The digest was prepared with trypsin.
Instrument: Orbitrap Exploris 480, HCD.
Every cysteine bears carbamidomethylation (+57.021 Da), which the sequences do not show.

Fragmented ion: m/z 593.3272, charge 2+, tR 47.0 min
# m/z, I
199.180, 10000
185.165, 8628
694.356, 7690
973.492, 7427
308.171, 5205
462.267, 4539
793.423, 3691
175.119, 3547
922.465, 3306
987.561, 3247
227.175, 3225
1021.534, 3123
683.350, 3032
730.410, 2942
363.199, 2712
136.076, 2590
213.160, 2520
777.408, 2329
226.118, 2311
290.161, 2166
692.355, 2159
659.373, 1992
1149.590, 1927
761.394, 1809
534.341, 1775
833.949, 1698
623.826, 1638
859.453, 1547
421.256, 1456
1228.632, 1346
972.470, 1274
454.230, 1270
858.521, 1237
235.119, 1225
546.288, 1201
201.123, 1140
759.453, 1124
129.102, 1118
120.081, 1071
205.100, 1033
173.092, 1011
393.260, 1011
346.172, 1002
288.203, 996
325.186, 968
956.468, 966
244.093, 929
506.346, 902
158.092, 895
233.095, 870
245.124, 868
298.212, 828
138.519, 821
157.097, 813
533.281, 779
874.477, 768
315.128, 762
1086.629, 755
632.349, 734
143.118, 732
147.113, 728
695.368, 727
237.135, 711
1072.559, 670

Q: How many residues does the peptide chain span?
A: Its length is 10 residues.

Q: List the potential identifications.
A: LVNEALEELR, probability 0.99

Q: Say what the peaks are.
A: 158.092 y1-NH3, 175.119 y1, 185.165 a2, 213.160 b2, 288.203 y2, 315.128 internal-NEA, 546.288 y4, 659.373 y5, 730.410 y6, 859.453 y7, 956.468 y8-NH3, 973.492 y8, 1072.559 y9
Apparently also in the isolation window: LLAVHPQVEVTMVTSR (3+, m/z 594.00): 227.175 b2, 298.212 b3, 363.199 y3, 462.267 y4, 534.341 b5, 694.356 y6, 759.453 b7, 793.423 y7, 858.521 b8, 922.465 y8, 987.561 b9, 1021.534 y9, 1086.629 b10, 1149.590 y10